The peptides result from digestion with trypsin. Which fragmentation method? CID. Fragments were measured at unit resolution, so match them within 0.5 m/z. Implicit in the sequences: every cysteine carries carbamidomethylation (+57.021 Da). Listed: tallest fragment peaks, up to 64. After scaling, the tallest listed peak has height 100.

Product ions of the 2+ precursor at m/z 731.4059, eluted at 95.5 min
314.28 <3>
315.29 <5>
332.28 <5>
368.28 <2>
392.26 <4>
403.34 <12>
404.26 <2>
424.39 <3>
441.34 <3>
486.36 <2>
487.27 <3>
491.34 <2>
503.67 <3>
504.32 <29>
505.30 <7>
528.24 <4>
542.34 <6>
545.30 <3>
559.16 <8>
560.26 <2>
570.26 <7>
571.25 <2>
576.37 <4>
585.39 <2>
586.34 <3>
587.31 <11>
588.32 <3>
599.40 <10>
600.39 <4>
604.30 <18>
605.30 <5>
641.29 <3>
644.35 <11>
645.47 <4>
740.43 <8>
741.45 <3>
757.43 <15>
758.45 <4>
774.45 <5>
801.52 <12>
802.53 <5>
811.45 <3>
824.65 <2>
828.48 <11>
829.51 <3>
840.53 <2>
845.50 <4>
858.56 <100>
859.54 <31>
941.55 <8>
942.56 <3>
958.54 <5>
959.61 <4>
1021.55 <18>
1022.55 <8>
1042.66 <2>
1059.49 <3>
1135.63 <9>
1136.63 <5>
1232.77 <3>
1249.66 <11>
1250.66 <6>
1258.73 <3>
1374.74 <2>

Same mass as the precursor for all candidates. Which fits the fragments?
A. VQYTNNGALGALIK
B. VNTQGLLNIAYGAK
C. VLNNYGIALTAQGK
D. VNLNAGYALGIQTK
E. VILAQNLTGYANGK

It's C: VLNNYGIALTAQGK. Ion matches (b and y): 0 for A, 3 for B, 15 for C, 3 for D and 3 for E.

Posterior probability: 0.99
Labelled peaks: y3 332.28 | y4 403.34 | y5 504.32 | y8 801.52 | y9 858.56 | y10 1021.55 | y11 1135.63 | y12 1249.66 | b4 441.34 | b5 604.30 | b7 774.45 | b8 845.50 | b9 958.54 | b10 1059.49 | b12 1258.73 | y3-H2O 314.28 | y3-NH3 315.29 | y5-H2O 486.36 | y5-NH3 487.27 | y6-H2O 599.40 | y9-H2O 840.53 | b4-NH3 424.39 | b5-H2O 586.34 | b5-NH3 587.31 | b6-NH3 644.35 | b7-NH3 757.43 | b8-NH3 828.48 | b9-NH3 941.55 | b10-NH3 1042.66 | a5 576.37 | y4 iso1 404.26 | y5 iso1 505.30 | b5-NH3 iso1 588.32 | b5 iso1 605.30 | b6-NH3 iso1 645.47 | b7-NH3 iso1 758.45 | y8 iso1 802.53 | b8-NH3 iso1 829.51 | y9 iso1 859.54 | b9-NH3 iso1 942.56 | y10 iso1 1022.55 | y11 iso1 1136.63 | y12 iso1 1250.66